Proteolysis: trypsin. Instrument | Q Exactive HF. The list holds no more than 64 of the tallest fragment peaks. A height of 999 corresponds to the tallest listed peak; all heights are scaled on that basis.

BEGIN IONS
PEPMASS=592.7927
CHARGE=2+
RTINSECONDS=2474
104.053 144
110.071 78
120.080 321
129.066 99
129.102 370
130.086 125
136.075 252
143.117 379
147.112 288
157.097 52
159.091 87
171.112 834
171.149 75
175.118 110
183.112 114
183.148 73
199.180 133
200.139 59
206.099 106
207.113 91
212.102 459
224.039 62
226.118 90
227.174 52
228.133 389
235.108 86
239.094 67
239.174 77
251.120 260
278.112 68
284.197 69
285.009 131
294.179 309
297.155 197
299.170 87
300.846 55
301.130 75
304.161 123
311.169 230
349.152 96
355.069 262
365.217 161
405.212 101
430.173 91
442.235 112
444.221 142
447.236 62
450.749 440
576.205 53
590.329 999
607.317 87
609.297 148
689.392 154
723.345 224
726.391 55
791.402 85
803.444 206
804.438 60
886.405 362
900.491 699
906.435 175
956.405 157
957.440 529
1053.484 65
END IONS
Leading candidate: AGVAYNWEFK
Est. probability: 0.99
Modified residues: none
Calculated monoisotopic mass: 1183.5662 Da
Precursor error: +3.9 ppm
Matched intensity: 33%
Cleavages seen: 7 of 9
Fragment matches: 120.080: immonium F, 129.066: b2, 129.102: y1-H2O, 130.086: y1-NH3, 136.075: immonium Y, 147.112: y1, 159.091: immonium W, 200.139: a3, 228.133: b3, 294.179: y2, 299.170: b4, 349.152: int AYN, 405.212: y3-H2O, 430.173: int NWE, 444.221: b5-H2O, 609.297: y4, 723.345: y5, 886.405: y6, 957.440: y7